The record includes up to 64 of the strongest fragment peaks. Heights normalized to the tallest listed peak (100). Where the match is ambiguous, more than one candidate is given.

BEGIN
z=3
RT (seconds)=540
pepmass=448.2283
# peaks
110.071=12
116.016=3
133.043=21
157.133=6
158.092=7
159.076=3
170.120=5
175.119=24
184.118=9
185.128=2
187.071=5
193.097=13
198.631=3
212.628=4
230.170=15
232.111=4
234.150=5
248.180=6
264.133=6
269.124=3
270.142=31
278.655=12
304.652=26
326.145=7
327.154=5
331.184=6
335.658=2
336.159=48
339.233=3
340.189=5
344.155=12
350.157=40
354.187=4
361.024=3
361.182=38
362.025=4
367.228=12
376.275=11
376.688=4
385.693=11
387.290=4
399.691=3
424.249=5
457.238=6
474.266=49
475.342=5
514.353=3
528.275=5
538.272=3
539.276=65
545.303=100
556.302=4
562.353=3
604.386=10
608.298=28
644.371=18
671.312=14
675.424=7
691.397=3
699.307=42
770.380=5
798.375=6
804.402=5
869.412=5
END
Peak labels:
- y1 +R, 175.119
- y3 +GE, 361.182
- y4 +L, 474.266
- y5 +A, 545.303
- y6 +V, 644.371
- y7 +C(cam), 804.402
- b1 +(tmt)-H, 367.228
- b1(2+), 184.118
- b2 +G, 424.249
- b2(2+), 212.628
- b3 +N(deam), 539.276
- b3(2+), 270.142
- b4 +C(cam), 699.307
- b4(2+), 350.157
- b5 +V, 798.375
- b5(2+), 399.691
- b6 +A, 869.412
- y1-NH3, 158.092
- y3-NH3, 344.155
- y4-NH3, 457.238
- y5-NH3, 528.275
- a1, 339.233
- a4, 671.312
- a5, 770.380
- internal-AL-CO, 157.133
- internal-GE-CO, 159.076
- internal-AL, 185.128
- internal-GE, 187.071
- Imm-H, 110.071
- Imm-C(cam), 133.043
- intact tag, 230.170
Leading candidate: (tmt)-HGN(deam)C(cam)VALGER
Assignment confidence: firm, 99%
Mods: a TMT 6/10/11-plex tag on the N-terminus, deamidation on N3 and carbamidomethylation on C4; Calculated monoisotopic mass: 1341.6662 Da; Error: -2.3 ppm; Share of listed intensity explained: 68%; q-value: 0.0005; Protein match: Acetyl-CoA hydrolase (CTHT_0015140, G0S1X1); Protein positions: 910-919; Measured neutral mass: 1341.663 Da

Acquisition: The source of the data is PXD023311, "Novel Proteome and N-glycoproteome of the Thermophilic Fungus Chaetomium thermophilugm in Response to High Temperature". organism=Thermochaetoides thermophila. The sample: strain: CGMCC 3.17990; material: mycelium; medium: CCM medium; time: 3 days growth; temperature: 30, 50 and 55 °C mixed in one TMT set; fraction: 5. Protease used: trypsin. Spectra were acquired by HCD fragmentation; the instrument was Q Exactive Plus.